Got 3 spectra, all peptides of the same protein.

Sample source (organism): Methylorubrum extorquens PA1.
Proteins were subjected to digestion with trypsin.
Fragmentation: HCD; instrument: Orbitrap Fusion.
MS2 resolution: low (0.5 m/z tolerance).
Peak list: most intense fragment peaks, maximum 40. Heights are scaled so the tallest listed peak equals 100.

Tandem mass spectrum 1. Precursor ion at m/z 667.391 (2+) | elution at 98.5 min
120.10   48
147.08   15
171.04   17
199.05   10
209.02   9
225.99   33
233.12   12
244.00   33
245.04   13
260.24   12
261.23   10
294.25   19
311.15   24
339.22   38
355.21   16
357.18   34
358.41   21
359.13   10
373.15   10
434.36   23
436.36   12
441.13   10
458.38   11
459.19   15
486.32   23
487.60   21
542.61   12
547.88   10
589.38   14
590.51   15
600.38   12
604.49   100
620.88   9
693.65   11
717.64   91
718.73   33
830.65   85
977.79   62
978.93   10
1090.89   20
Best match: ENLFLIGLSSLK - 0.99
Peak identities:
  604.49 y(6)
  717.64 y(7)
  830.65 y(8)
  977.79 y(9)
  120.10 F immonium
  339.22 b(3)-18
  357.18 b(3)
  225.99 b(2)-18
  244.00 b(2)
  718.73 y(7) 13C
  486.32 b(4)-18
  434.36 y(4)
  1090.89 y(10)
  147.08 y(1)
  589.38 a(5)
  600.38 b(5)-17
  260.24 y(2)
  978.93 y(9) 13C

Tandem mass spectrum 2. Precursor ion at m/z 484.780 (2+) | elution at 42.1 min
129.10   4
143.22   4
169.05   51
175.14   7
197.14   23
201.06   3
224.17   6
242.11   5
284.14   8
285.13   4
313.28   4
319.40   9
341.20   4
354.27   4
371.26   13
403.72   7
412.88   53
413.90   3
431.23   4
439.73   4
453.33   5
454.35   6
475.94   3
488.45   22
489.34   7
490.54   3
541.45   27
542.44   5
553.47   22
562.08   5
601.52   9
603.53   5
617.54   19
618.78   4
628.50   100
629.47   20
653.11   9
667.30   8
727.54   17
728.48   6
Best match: GSPVSGLPVR - 0.99
Peak identities:
  628.50 y(6)
  412.88 y(8)(2+)
  541.45 y(5)
  629.47 y(6) 13C
  727.54 y(7)
  371.26 y(3)
  175.14 y(1)
  224.17 b(3)-18
  728.48 y(7) 13C
  242.11 b(3)
  542.44 y(5) 13C
  313.28 a(4)
  341.20 b(4)
  354.27 y(3)-17
  475.94 p-18(2+)

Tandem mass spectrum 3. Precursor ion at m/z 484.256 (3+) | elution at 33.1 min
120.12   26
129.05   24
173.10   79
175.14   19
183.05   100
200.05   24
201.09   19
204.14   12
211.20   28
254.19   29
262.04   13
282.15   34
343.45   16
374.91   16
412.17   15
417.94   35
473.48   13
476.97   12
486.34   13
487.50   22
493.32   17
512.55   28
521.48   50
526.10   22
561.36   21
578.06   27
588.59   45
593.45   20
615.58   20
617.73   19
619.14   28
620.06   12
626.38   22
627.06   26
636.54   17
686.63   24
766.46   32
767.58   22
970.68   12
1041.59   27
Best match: AQPIATNGHTVWR - 0.99
Peak identities:
  183.05 b(2)-17
  521.48 y(9)(2+)
  417.94 y(11)(3+)
  578.06 y(10)(2+)
  1041.59 y(9)
  200.05 b(2)
  487.50 b(10)-18(2+)
  626.38 y(11)(2+)
  561.36 y(4)
  175.14 y(1)
  476.97 y(8)-18(2+)
  970.68 y(8)

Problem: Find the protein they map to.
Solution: Histidine kinase (KEC54_05010, A0AAX3WL86).

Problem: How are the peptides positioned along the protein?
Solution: AQPIATNGHTVWR (327-339), GSPVSGLPVR (418-427), ENLFLIGLSSLK (430-441).

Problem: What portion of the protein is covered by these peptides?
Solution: Sequence coverage: 35/492 residues, 7%.